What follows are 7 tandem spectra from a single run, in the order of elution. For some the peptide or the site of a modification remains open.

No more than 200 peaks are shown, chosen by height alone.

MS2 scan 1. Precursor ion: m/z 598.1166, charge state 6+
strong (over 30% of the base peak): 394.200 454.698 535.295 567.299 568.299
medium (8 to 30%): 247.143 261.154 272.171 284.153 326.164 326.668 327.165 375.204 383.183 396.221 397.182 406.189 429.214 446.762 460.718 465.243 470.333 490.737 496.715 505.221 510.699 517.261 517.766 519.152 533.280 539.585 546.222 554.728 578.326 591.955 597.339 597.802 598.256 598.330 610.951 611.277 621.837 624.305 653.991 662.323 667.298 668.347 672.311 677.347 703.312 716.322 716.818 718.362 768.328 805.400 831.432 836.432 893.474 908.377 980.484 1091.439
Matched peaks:
- y5, 567.299
- y5++, 284.153
- y6, 668.347
- y7, 805.400
- y8++, 460.718
- y9++, 517.261
- y11++, 624.305
- b2, 247.143
- b3, 375.204
- y6-NH3++, 326.164
- y7-H2O++, 394.200
- b4-NH3, 429.214
- int. VIDH, 465.243
- y6-NH3++ isotope, 326.668
- y9++ isotope, 517.766
- y5 isotope, 568.299
Sequence: FVQALQHEHLTC(+57.02)AKPGC(+57.02)GGPM(+15.99)DVIDHTPHSAR isolated at M+1, leaning; alternatively FVQALQHEHLTC(+57.02)AKP(+15.99)GC(+57.02)GGPMDVIDHTPHSAR isolated at M+1, doubtful
Positional isomers that this scan does not fully resolve.
Precursor neutral mass: 3582.656 Da (M+1 peak)

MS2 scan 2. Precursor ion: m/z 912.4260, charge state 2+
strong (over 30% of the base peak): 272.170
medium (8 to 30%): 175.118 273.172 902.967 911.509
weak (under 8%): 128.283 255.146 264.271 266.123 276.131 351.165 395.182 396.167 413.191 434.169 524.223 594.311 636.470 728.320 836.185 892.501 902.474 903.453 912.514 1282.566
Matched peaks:
- y1, 175.118
- y2, 272.170
- b2, 276.131
- b3, 413.191
- y2-NH3, 255.146
- b3-H2O, 395.182
- b3-NH3, 396.167
- b4-NH3, 524.223
- b6-NH3, 728.320
- int. HQ, 266.123
- y2 isotope, 273.172
Sequence: QFHQFGVESFGTADPR isolated at M+1, fairly confident
Share of listed intensity explained: 67%; Precursor neutral mass: 1822.837 Da (M+1 peak)

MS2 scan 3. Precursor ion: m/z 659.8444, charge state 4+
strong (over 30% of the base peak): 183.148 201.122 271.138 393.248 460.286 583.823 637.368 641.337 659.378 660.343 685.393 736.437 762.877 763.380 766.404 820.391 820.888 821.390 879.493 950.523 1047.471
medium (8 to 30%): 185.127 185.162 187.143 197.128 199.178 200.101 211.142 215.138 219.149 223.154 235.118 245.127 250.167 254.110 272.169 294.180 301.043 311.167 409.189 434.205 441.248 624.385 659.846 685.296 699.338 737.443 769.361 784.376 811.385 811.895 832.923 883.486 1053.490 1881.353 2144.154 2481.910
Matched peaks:
- y4, 460.286
- y10++, 583.823
- y11++, 641.337
- y14++, 762.877
- y15++, 820.391
- b2, 197.128
- b4, 441.248
- b6, 637.368
- b7, 736.437
- y2-NH3, 245.127
- y15-H2O++, 811.385
- int. PPV, 294.180
- int. PPVV, 393.248
- b7 isotope, 737.443
- y14++ isotope, 763.380
- y15++ isotope, 820.888
- y15++ 2nd isotope, 821.390
Sequence: VPFPPVVFIDGADDANIRHDVVSR isolated at M+1, fairly confident
Share of listed intensity explained: 41%; Precursor neutral mass: 2635.348 Da (M+1 peak)

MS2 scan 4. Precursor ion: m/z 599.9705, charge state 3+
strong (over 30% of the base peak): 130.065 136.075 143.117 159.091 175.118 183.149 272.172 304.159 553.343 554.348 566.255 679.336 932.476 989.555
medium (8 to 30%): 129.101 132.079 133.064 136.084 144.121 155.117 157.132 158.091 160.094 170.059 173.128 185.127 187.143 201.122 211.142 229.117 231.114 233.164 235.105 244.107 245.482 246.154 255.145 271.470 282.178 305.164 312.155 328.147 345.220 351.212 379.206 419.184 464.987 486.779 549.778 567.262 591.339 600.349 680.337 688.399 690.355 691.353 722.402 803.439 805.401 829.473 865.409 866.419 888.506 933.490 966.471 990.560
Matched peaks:
- y1, 175.118
- y2, 304.159
- y3, 419.184
- y4, 566.255
- y5, 679.336
- y6, 865.409
- b2, 185.127
- b4, 379.206
- b7, 690.355
- b8, 803.439
- b9, 932.476
- y1-NH3, 158.091
- a2, 157.132
- a4, 351.212
- int. PVD, 312.155
- immonium W, 159.091
- immonium W isotope, 160.094
- y2 isotope, 305.164
- y4 isotope, 567.262
- y5 isotope, 680.337
- b7 isotope, 691.353
- y6 isotope, 866.419
Sequence: ALGHPVDLEWLFDER isolated at M+1, confident
Share of listed intensity explained: 43%; Precursor neutral mass: 1796.890 Da (M+1 peak)

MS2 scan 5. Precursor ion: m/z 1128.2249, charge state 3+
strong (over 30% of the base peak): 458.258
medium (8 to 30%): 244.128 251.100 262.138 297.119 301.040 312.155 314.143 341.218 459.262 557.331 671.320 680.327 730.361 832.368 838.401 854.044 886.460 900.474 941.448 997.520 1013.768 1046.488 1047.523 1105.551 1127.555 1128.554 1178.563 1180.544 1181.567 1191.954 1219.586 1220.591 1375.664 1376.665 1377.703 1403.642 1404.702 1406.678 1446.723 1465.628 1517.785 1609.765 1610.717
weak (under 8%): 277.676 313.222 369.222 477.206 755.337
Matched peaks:
- y2, 262.138
- y4, 458.258
- y5, 557.331
- y8, 900.474
- y9, 1047.523
- y11, 1219.586
- y13, 1375.664
- y14, 1446.723
- y15, 1609.765
- b3, 314.143
- b4, 477.206
- b12++, 680.327
- b16++, 886.460
- y2-H2O, 244.128
- b3-NH3, 297.119
- b7-NH3, 832.368
- b12-H2O++, 671.320
- b26-H2O++, 1403.642
- p+++, 1127.555
- int. DVP, 312.155
- int. QVL, 341.218
- y4 isotope, 459.262
- y11 isotope, 1220.591
- y13 isotope, 1376.665
Sequence: QGQYKPM(+15.99)PVADQVLSIYAGVN(+0.98)GFLDDVPVDK isolated at M+2, fairly confident
Share of listed intensity explained: 60%; Precursor neutral mass: 3381.653 Da (M+2 peak)

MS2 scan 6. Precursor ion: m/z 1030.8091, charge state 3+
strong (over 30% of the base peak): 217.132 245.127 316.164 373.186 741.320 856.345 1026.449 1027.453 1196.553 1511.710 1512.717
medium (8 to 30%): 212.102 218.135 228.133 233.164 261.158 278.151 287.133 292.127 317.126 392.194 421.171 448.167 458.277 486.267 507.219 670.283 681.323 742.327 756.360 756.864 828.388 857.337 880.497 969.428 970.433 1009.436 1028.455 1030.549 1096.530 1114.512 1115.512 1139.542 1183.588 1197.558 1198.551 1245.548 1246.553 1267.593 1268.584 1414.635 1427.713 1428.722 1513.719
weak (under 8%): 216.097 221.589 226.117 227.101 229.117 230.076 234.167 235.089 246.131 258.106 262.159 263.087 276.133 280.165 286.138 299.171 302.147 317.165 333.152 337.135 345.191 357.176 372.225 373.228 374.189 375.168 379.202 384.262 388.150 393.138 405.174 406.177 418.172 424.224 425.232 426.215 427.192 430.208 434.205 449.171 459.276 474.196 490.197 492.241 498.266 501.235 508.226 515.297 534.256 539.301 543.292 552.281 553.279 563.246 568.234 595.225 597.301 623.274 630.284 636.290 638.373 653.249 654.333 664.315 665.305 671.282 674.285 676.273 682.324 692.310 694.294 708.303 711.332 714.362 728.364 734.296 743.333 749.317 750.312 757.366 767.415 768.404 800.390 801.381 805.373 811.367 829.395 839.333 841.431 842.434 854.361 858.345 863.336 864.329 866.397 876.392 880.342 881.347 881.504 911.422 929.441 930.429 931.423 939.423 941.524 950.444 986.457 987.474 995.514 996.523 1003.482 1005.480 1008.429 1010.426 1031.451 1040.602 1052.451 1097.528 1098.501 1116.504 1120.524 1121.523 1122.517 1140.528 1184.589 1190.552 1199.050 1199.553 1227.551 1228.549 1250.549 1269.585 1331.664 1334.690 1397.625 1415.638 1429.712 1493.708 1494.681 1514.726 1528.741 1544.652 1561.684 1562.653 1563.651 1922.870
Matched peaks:
- y2, 278.151
- y3, 392.194
- y4, 507.219
- y5, 670.283
- y6, 741.320
- y7, 856.345
- y8, 969.428
- y9, 1026.449
- y10, 1139.542
- y11, 1196.553
- y12, 1267.593
- y14, 1511.710
- y14++, 756.360
- b2, 261.158
- b3, 424.224
- b4, 552.281
- b5, 681.323
- b6, 828.388
- b7, 929.441
- b8, 986.457
- b9, 1114.512
- b10, 1245.548
- y3-NH3, 375.168
- y4-NH3, 490.197
- y10-H2O, 1121.523
- y13-NH3, 1397.625
- y14-H2O, 1493.708
- y14-NH3, 1494.681
- b6-NH3, 811.367
- b7-H2O, 911.422
- b10-H2O, 1227.551
- a2, 233.164
- a6, 800.390
- int. PF-CO, 217.132
- int. QP, 226.117
- int. GIG, 228.133
- int. ID, 229.117
- int. DN, 230.076
- int. PF, 245.127
- int. QE, 258.106
- int. FAG, 276.133
- int. GID, 286.138
- int. TGQ, 287.133
- int. YQ, 292.127
- int. AGIG, 299.171
- int. PFA, 316.164
- int. GQM, 317.126
- int. GIDA, 357.176
- int. QPF, 373.186
- int. YDN, 393.138
- int. QEF, 405.174
- int. TGQM, 418.172
- int. YQE, 421.171
- int. GQPF, 430.208
- int. PFAGI, 486.267
- int. LYQE, 534.256
- int. PFAGIG, 543.292
- int. YQEF, 568.234
- int. PF-CO isotope, 218.135
- a2 isotope, 234.167
- int. PF isotope, 246.131
- b2 isotope, 262.159
- int. PFA isotope, 317.165
- int. QPF isotope, 374.189
- y4 isotope, 508.226
- y5 isotope, 671.282
- b5 isotope, 682.324
- y6 isotope, 742.327
- y6 2nd isotope, 743.333
- y14++ isotope, 756.864
- y14++ 2nd isotope, 757.366
- b6 isotope, 829.395
- y8 isotope, 970.433
- y9 isotope, 1027.453
- y9 2nd isotope, 1028.455
- b9 isotope, 1115.512
- y10-H2O isotope, 1122.517
- y11 isotope, 1197.558
- y11 2nd isotope, 1198.551
- y11 3rd isotope, 1199.553
- b10-H2O isotope, 1228.549
- b10 isotope, 1246.553
- y14 isotope, 1512.717
- y14 2nd isotope, 1513.719
- y14 3rd isotope, 1514.726
Sequence: FLYQEFTGQMM(+15.99)GQPFAGIGIDAYDNMK isolated at M+2, fairly confident
Share of listed intensity explained: 67%; Precursor neutral mass: 3089.405 Da (M+2 peak)

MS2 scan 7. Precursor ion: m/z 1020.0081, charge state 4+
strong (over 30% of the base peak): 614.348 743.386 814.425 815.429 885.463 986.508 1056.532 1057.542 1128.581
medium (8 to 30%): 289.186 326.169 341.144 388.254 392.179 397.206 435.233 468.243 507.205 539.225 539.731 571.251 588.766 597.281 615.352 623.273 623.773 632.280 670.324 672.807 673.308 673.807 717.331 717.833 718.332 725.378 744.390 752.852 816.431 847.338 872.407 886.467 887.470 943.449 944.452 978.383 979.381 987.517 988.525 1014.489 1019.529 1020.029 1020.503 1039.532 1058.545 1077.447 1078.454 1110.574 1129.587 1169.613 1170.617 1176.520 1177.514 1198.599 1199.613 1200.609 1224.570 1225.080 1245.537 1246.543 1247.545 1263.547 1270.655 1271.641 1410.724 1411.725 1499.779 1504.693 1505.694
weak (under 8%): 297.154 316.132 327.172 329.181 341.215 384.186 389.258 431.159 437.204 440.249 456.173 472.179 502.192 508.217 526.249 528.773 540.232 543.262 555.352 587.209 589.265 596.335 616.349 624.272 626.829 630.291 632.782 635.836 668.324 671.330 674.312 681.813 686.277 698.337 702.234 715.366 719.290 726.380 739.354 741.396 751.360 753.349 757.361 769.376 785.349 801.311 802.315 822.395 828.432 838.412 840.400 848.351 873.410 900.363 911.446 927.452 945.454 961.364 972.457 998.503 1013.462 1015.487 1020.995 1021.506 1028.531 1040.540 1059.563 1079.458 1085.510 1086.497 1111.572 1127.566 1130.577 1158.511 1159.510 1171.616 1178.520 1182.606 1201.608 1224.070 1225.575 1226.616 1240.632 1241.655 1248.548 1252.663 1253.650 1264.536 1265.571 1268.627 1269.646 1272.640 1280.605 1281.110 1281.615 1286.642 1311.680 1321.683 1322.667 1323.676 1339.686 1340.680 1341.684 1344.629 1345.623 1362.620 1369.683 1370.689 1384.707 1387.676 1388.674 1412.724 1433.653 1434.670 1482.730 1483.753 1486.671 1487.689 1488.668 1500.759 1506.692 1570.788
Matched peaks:
- y3, 289.186
- y4, 388.254
- y6, 614.348
- y7, 743.386
- y8, 814.425
- y9, 885.463
- y10, 986.508
- y11, 1057.542
- y12, 1128.581
- y13, 1199.613
- y14, 1286.642
- b3, 392.179
- b4, 507.205
- b6, 719.290
- b7, 847.338
- b8, 978.383
- b9, 1077.447
- b10, 1176.520
- b11, 1263.547
- b12, 1362.620
- b13, 1433.653
- b14, 1504.693
- y6-H2O, 596.335
- y7-H2O, 725.378
- y11-H2O, 1039.532
- y12-H2O, 1110.574
- y13-NH3, 1182.606
- y14-H2O, 1268.627
- y15-H2O, 1369.683
- y16-NH3, 1483.753
- b8-NH3, 961.364
- b10-H2O, 1158.511
- b11-H2O, 1245.537
- b14-H2O, 1486.671
- int. APM(+15.99), 316.132
- int. PEV, 326.169
- int. SVAA, 329.181
- int. PDQ, 341.144
- int. PEVA, 397.206
- int. DPDQ, 456.173
- int. PEVAA, 468.243
- int. PDQMV, 571.251
- int. PDQMVV, 670.324
- int. PEV isotope, 327.172
- y4 isotope, 389.258
- y6 isotope, 615.352
- int. PDQMVV isotope, 671.330
- y7-H2O isotope, 726.380
- y7 isotope, 744.390
- y8 isotope, 815.429
- y8 2nd isotope, 816.431
- y9 isotope, 886.467
- y9 2nd isotope, 887.470
- b8 isotope, 979.381
- y10 isotope, 987.517
- y10 2nd isotope, 988.525
- y11-H2O isotope, 1040.540
- y11 isotope, 1058.545
- b9 isotope, 1078.454
- b9 2nd isotope, 1079.458
- y12-H2O isotope, 1111.572
- y12 isotope, 1129.587
- b10-H2O isotope, 1159.510
- b10 isotope, 1177.514
- b10 2nd isotope, 1178.520
- y13 isotope, 1200.609
- y13 2nd isotope, 1201.608
- b11-H2O isotope, 1246.543
- b11-H2O 2nd isotope, 1247.545
- b11-H2O 3rd isotope, 1248.548
- y15-H2O isotope, 1370.689
- b14 isotope, 1505.694
- b14 2nd isotope, 1506.692
Sequence: YLDDPDQMVVSVAAPM(+15.99)SDAKLEALLTSAAATAAEPEVAAK isolated at M+1, confident
Share of listed intensity explained: 56%; Precursor neutral mass: 4076.003 Da (M+1 peak)

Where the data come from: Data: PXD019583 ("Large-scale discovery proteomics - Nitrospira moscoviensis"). Organism(s): Nitrospira moscoviensis. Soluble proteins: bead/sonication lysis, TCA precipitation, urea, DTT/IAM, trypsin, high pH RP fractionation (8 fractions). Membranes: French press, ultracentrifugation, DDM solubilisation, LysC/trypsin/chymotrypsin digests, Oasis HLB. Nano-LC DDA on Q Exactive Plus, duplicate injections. Recorded for this sample: run type: fraction series; strain: M-1; genome: NZ_CP011801.1; material: cells; medium: NOB mineral salts medium with nitrite; setting: membrane bioreactor, steady state; extract: soluble protein fraction, high pH reversed-phase fractionated; fraction: high pH fraction 6. Enzyme used for proteolysis: trypsin.